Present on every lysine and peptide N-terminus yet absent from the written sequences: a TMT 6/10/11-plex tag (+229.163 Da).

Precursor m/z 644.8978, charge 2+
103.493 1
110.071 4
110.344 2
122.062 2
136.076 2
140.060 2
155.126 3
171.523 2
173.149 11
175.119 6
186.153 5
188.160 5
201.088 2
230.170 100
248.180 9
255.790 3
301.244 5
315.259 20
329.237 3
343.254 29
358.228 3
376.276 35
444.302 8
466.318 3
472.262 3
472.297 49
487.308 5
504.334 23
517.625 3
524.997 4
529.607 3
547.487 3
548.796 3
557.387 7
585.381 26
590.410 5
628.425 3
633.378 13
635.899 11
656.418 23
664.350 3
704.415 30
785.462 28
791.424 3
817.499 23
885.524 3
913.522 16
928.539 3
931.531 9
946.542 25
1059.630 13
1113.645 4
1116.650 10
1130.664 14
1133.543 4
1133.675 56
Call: LELAEQK
Chance of being right: 0.99
Elemental formula: C52[13C]8H103N11[15N]2O17
Matched intensity: 70%
Bonds covered: 6 of 6
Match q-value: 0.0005
Observed mass: 1287.781 Da
Stretches of unproven order: none
Fragment assignments: 201.09 internal-AE, 230.17 whole tag, 315.26 a1, 343.25 b1, 376.28 y1, 444.30 a2, 472.30 b2, 487.31 y2-NH3, 504.33 y2, 557.39 a3, 585.38 b3, 628.43 a4, 633.38 y3, 635.90 precursor-H2O++, 656.42 b4, 704.42 y4, 785.46 b5, 817.50 y5, 885.52 a6, 913.52 b6, 928.54 y6-H2O, 946.54 y6

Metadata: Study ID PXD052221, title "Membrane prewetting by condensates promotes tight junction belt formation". The sample was obtained from Canis lupus familiaris. Conditions of this sample: strain: MDCK-II. Proteins were digested with trypsin. Acquired on Orbitrap Fusion Lumos.